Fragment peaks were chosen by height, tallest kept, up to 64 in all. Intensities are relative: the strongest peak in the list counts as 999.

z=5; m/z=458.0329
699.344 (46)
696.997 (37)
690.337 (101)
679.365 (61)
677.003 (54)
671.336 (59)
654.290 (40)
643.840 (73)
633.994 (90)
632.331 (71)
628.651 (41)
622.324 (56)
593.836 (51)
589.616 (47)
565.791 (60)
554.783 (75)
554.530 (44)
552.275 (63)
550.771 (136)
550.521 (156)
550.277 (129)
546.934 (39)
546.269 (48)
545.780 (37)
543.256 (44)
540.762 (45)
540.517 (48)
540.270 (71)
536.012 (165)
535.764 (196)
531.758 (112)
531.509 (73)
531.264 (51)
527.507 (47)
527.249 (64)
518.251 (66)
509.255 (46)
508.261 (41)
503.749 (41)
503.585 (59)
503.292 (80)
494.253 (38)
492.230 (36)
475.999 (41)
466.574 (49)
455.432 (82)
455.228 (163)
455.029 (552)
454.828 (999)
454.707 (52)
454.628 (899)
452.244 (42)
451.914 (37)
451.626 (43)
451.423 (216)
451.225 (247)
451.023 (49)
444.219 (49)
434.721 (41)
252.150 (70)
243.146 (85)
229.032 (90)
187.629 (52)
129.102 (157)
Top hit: KEEERQEALRQQEEERKA
Confidence: 99%
Other possibilities: none found
Elemental formula: C92H156N32O36
Monoisotopic mass: 2285.1360 Da
Error: -3.4 ppm
Matched intensity: 51%
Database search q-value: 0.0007
Species: Homo sapiens
Order not fixed by the main ion series: K1-E2, E4-E7, L9-R10, Q12-E13, K17-A18
Explained peaks:
699.344 (46) <?>
696.997 (37) <?>
690.337 (101) <b16+++>
679.365 (61) <y11++>
677.003 (54) <y16+++>
671.336 (59) <?>
654.290 (40) <?>
643.840 (73) <y10++>
633.994 (90) <y15+++>
632.331 (71) <y5>
628.651 (41) <?>
622.324 (56) <?>
593.836 (51) <?>
589.616 (47) <?>
565.791 (60) <?>
554.783 (75) <?>
554.530 (44) <?>
552.275 (63) <b13+++>
550.771 (136) <?>
550.521 (156) <?>
550.277 (129) <?>
546.934 (39) <?>
546.269 (48) <?>
545.780 (37) <?>
543.256 (44) <?>
540.762 (45) <?>
540.517 (48) <?>
540.270 (71) <?>
536.012 (165) <?>
535.764 (196) <?>
531.758 (112) <?>
531.509 (73) <?>
531.264 (51) <?>
527.507 (47) <?>
527.249 (64) <?>
518.251 (66) <?>
509.255 (46) <y8++>
508.261 (41) <?>
503.749 (41) <?>
503.585 (59) <?>
503.292 (80) <y4>
494.253 (38) <?>
492.230 (36) <b8-NH3++>
475.999 (41) <?>
466.574 (49) <b11+++>
455.432 (82) <?>
455.228 (163) <precursor-NH3^5 3rd isotope>
455.029 (552) <precursor-NH3^5 2nd isotope>
454.828 (999) <precursor-NH3^5 isotope>
454.707 (52) <?>
454.628 (899) <precursor-NH3^5>
452.244 (42) <?>
451.914 (37) <?>
451.626 (43) <?>
451.423 (216) <?>
451.225 (247) <?>
451.023 (49) <?>
444.219 (49) <?>
434.721 (41) <?>
252.150 (70) <y4++>
243.146 (85) <y4-H2O++>
229.032 (90) <?>
187.629 (52) <y3++>
129.102 (157) <?>

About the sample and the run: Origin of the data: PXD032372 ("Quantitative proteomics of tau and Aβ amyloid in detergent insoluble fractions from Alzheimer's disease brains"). Origin (species): Homo sapiens. Sample conditions: material: frontal cortex; clinical group: Alzheimer's disease. Enzyme used for proteolysis: Lys-N. Spectra were recorded on Orbitrap Eclipse using HCD fragmentation.